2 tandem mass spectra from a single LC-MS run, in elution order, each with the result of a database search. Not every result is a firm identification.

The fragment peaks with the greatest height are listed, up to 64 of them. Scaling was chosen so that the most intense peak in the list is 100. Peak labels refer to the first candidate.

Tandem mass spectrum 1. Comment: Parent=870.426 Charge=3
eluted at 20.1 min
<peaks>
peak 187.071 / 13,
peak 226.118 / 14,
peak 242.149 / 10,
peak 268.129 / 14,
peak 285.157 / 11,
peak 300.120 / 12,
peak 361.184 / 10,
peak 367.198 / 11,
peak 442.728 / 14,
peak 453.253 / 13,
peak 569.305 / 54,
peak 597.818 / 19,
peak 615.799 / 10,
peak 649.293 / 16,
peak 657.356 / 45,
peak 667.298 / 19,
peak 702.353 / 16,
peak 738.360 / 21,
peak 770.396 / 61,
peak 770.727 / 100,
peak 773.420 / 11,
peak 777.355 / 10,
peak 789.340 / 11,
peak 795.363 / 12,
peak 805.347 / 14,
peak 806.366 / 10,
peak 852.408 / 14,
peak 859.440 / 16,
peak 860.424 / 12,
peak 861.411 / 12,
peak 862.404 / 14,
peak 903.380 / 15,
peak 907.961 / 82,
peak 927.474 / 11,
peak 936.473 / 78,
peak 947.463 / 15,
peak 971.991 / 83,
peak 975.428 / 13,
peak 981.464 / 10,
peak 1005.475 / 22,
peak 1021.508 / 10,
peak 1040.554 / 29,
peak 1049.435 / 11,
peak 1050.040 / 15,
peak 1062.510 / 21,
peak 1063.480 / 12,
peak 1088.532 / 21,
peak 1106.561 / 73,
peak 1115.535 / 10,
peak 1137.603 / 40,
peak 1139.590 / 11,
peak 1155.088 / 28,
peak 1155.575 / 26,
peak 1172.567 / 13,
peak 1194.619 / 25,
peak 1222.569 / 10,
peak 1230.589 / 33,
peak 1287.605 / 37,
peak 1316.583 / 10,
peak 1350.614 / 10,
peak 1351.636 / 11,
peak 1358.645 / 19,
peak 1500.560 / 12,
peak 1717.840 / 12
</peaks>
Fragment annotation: 971.991 = y22^2 | 907.961 = y20^2 | 936.473 = y21^2 | 1106.561 = y25^2 | 569.305 = y11^2 | 1137.603 = y11 | 1040.554 = y10 | 1155.088 = y26^2 | 1194.619 = y12 | 597.818 = y12^2 | 667.298 = b8 | 859.440 = y19^2 | 649.293 = b8-18 | 1050.040 = y24^2 | 226.118 = internal-PQ | 268.129 = internal-GPP(ox) | 187.071 = b2 | 795.363 = b10 | 367.198 = internal-PP(ox)GV | 927.474 = y21-18^2 | 773.420 = y7 | 285.157 = internal-QGV | 777.355 = b10-18 | 361.184 = y3
Peptide: GEGGPP(ox)GVAGPPGGSGPAGPP(ox)GPQGVKGER (speculative)

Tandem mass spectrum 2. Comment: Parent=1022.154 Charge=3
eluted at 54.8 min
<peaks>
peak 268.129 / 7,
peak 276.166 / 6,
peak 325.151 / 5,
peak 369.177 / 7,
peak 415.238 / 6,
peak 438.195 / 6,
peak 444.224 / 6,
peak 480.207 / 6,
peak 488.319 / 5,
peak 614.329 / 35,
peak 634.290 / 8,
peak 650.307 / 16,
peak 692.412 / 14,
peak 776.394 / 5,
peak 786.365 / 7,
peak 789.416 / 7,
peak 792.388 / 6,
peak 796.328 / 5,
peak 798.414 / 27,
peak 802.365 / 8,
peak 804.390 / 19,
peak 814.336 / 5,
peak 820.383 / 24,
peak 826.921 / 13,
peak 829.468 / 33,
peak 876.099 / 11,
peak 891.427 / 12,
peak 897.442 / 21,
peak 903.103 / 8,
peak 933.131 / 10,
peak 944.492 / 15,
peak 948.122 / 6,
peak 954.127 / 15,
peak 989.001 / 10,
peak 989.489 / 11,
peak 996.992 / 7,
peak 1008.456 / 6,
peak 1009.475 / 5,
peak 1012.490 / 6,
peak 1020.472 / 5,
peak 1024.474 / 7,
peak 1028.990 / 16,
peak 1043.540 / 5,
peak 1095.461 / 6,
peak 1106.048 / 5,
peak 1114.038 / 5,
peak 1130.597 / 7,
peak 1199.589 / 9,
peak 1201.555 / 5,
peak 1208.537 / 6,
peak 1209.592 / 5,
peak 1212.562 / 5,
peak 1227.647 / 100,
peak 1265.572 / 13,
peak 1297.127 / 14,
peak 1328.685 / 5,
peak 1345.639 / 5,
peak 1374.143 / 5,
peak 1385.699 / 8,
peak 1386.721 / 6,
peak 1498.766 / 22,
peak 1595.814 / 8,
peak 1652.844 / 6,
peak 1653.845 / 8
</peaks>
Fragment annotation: 1227.647 = y11 | 614.329 = y11^2 | 829.468 = y7 | 798.414 = y15^2 | 1498.766 = y14 | 954.127 = y29^3 | 944.492 = y8 | 1297.127 = y26^2 | 692.412 = y6 | 826.921 = y16^2 | 1595.814 = y15 | 1653.845 = y16 M+1 | 268.129 = internal-P(ox)GP | 1024.474 = b11 | 1130.597 = y10 | 369.177 = internal-PP(ox)GT | 789.416 = y15-18^2 | 480.207 = internal-PP(ox)GPD | 415.238 = y7^2 | 1652.844 = y16 | 438.195 = internal-P(ox)GPP(ox)G | 276.166 = y2 | 1012.490 = y20-17^2 | 1106.048 = y22^2 | 1328.685 = y12 | 325.151 = internal-GPP(ox)G | 488.319 = y4
Peptide: GFP(ox)GPP(ox)GPDGLP(ox)GSMGPP(ox)GTPSVDHGFLVTR (tentative); else GFP(ox)GPPGPDGLP(ox)GSM(ox)GPP(ox)GTPSVDHGFLVTR (speculative)

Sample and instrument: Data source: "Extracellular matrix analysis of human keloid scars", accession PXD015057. Taxonomy: Homo sapiens. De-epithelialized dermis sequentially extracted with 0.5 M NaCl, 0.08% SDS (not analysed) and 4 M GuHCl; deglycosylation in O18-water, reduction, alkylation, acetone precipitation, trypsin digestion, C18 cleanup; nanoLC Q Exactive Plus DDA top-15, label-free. The digestion used trypsin.